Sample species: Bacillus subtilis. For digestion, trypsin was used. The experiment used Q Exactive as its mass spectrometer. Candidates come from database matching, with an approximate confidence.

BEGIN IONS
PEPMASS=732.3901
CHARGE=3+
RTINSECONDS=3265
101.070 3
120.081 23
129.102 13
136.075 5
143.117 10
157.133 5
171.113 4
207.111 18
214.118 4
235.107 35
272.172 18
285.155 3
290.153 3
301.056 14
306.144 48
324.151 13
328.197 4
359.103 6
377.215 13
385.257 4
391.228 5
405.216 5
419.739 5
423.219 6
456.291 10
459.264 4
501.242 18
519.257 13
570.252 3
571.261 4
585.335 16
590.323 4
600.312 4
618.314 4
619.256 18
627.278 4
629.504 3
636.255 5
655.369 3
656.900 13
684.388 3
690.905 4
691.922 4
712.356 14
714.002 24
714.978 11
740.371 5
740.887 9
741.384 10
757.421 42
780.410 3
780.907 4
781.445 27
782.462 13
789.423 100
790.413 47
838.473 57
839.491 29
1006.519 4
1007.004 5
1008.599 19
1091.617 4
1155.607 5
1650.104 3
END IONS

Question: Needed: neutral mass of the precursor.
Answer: 2194.148 Da, obtained as 3 × (m/z − 1.00728).

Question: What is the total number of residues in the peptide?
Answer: 22 residues in total.

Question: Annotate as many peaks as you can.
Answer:
y2	272.172
y3	385.257
y4	456.291
y5	585.335
y7	781.445
y7 2+	391.228
y8	838.473
y8 2+	419.739
y10	1008.599
y11	1155.607
y14 2+	740.887
y15 2+	789.423
b2	235.107
b3	306.144
b4	405.216
b6	519.257
b7	618.314
y11-CH4SO	1091.617
y15-CH4SO 2+	757.421
y15-H2O 2+	780.410
y15-NH3 2+	780.907
b6-H2O	501.242
b7-H2O	600.312
a2	207.111
a4	377.215
a7	590.323
int. AV-CO	143.117
int. AV	171.113
int. VGG	214.118
int. AVGG	285.155
int. VPPE	423.219
int. PPEVM[Oxidation]G	627.278
imm F	120.081
y14 2+ M+1	741.384

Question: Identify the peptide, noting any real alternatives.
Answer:
1. SFAVGGVPPEVM[Oxidation]GIGPVEAIPR (confidence 0.99)